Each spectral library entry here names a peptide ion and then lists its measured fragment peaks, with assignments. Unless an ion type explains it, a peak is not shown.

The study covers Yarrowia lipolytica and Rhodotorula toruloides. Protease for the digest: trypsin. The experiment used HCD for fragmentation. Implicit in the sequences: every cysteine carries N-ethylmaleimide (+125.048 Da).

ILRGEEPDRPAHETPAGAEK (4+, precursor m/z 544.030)
• 949.476 [8%] = b18++
• 913.955 [6%] = b17++
• 910.459 [7%] = b8
• 802.394 [10%] = y8
• 801.402 [37%] = b14++
• 792.399 [16%] = b14-H2O++
• 784.389 [3%] = y8-H2O
• 750.879 [27%] = b13++
• 738.361 [7%] = y14++
• 698.382 [16%] = b6
• 687.346 [7%] = y19+++
• 686.359 [88%] = b12++
• 676.333 [8%] = b19+++
• 673.350 [22%] = y7
• 633.320 [12%] = b18+++
• 617.830 [57%] = b11++
• 609.642 [18%] = b17+++
• 590.636 [8%] = b16+++
• 572.303 [97%] = y6
• 569.338 [7%] = b5
• 566.956 [4%] = b15+++
• 554.291 [6%] = y6-H2O
• 539.778 [44%] = prec-NH3++++
• 539.528 [83%] = prec-H2O++++
• 534.605 [100%] = b14+++
• 533.780 [5%] = b9++
• 525.274 [13%] = b9-NH3++
• 500.923 [70%] = b13+++
• 492.578 [13%] = y14+++
• 475.250 [14%] = y5
• 457.909 [34%] = b12+++
• 426.197 [9%] = int. PAGAE
• 404.213 [13%] = y4
• 337.179 [5%] = y7++
• 297.155 [6%] = int. PAGA
• 286.655 [48%] = y6++
• 258.145 [5%] = y2-H2O
• 226.118 [4%] = int. PAG
• 147.112 [13%] = y1
• 130.086 [10%] = y1-NH3
• 129.102 [11%] = y1-H2O
• 110.071 [16%] = immonium H
Match probability: 0.99

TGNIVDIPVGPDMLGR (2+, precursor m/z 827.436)
• 1268.666 [26%] = y12
• 1169.598 [32%] = y11
• 1054.572 [15%] = y10
• 941.487 [100%] = y9
• 844.437 [3%] = y8
• 745.368 [9%] = y7
• 713.382 [8%] = b7
• 696.354 [5%] = b7-NH3
• 695.372 [3%] = b7-H2O
• 685.388 [3%] = a7
• 600.301 [10%] = b6
• 583.276 [4%] = b6-NH3
• 485.272 [5%] = b5
• 386.204 [8%] = b4
• 358.208 [6%] = a4
• 273.119 [16%] = b3
• 175.119 [5%] = y1
Match probability: 0.99

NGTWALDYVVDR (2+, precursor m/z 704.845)
• 1294.636 [3%] = y11
• 1237.615 [6%] = y10
• 1136.570 [100%] = y9
• 1119.539 [2%] = b10
• 1020.473 [2%] = b9
• 950.490 [99%] = y8
• 879.455 [78%] = y7
• 766.372 [50%] = y6
• 695.839 [17%] = prec-H2O++
• 651.345 [35%] = y5
• 626.291 [3%] = b6-NH3
• 625.312 [4%] = b6-H2O
• 610.307 [9%] = y10-H2O++
• 568.789 [5%] = y9++
• 530.235 [4%] = b5
• 513.210 [6%] = b5-NH3
• 512.225 [8%] = b5-H2O
• 488.283 [10%] = y4
• 459.195 [2%] = b4
• 442.172 [5%] = b4-NH3
• 441.188 [12%] = b4-H2O
• 389.214 [11%] = y3
• 290.146 [7%] = y2
• 288.133 [6%] = int. TW
• 273.119 [20%] = b3
• 270.123 [2%] = int. TW-H2O
• 260.138 [4%] = int. TW-CO
• 258.123 [5%] = int. WA
• 256.092 [6%] = b3-NH3
• 255.108 [20%] = b3-H2O
• 245.125 [3%] = a3
• 175.118 [14%] = y1
• 172.071 [9%] = b2
• 159.091 [15%] = immonium W
• 144.076 [2%] = a2
• 136.076 [2%] = immonium Y
Match probability: 0.99

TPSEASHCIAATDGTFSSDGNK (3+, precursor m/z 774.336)
• 1270.542 [29%] = y13
• 1199.524 [42%] = y12
• 1193.518 [42%] = b11
• 1128.477 [96%] = y11
• 1122.475 [32%] = b10
• 1110.457 [20%] = y21++
• 1061.953 [34%] = y20++
• 1052.941 [25%] = y20-H2O++
• 1051.455 [27%] = b9
• 1027.431 [71%] = y10
• 1009.433 [18%] = y10-H2O
• 938.372 [33%] = b8
• 912.408 [74%] = y9
• 855.394 [21%] = y8
• 768.332 [26%] = prec-H2O+++
• 754.338 [69%] = y7
• 696.293 [20%] = b13-H2O++
• 692.309 [20%] = y14++
• 607.266 [46%] = y6
• 597.266 [30%] = b11++
• 561.745 [78%] = b10++
• 552.736 [29%] = b10-H2O++
• 526.229 [55%] = b9++
• 469.685 [100%] = b8++
• 318.176 [24%] = y3
• 199.107 [26%] = b2
• 171.112 [39%] = a2
• 129.102 [25%] = y1-H2O
Match probability: 0.99